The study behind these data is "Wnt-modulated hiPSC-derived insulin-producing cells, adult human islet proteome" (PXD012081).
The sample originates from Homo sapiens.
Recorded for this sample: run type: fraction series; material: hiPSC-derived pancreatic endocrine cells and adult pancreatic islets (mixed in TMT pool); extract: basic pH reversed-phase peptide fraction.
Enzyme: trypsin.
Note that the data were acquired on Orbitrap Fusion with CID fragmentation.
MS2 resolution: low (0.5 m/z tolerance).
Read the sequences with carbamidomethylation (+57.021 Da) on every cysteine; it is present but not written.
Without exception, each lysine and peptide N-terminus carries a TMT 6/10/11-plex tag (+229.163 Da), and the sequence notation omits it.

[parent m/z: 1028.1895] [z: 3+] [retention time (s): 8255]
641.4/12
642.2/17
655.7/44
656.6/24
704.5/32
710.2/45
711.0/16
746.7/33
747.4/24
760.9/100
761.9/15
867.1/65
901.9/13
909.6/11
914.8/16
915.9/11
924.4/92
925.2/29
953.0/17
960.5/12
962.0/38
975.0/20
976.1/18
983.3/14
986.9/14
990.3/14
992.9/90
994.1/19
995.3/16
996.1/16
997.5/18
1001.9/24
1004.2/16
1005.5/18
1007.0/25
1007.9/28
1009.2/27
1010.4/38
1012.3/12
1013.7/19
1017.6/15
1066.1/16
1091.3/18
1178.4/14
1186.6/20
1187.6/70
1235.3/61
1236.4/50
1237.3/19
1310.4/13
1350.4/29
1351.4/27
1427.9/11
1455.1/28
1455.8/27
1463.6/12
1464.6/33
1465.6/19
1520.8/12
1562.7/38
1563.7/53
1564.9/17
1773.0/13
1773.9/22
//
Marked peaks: 1178.4 = y9, 1235.3 = y10 +G, 1350.4 = y11 +D, 1562.7 = y13 +PD, 1187.6 = y18(2+), 710.2 = b4, 1310.4 = b7 +NKE, 655.7 = b7(2+), 704.5 = b8(2+) +P, 1520.8 = b9 +I, 760.9 = b9(2+), 867.1 = b11(2+) +PD, 924.4 = b12(2+) +D, 953.0 = b13(2+) +G, 1009.2 = b14(2+) +I, 1091.3 = b15(2+) +Y, 1455.1 = b21(2+), 1236.4 = y10 isotope, 1351.4 = y11 isotope
Peptide: YTTDNKEPIPDDGIYWQANLDR
Probability correct: 0.99
Competing matches: none
Precursor mass error: +0.6 ppm
Intensity explained: 45%
Cleavages seen: 10 of 21
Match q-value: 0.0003
Protein's organism: Homo sapiens
Neutral mass: 3081.547 Da
Order not shown by the fragments: Y1-D4, N5-E7, P10-D11, W16-D21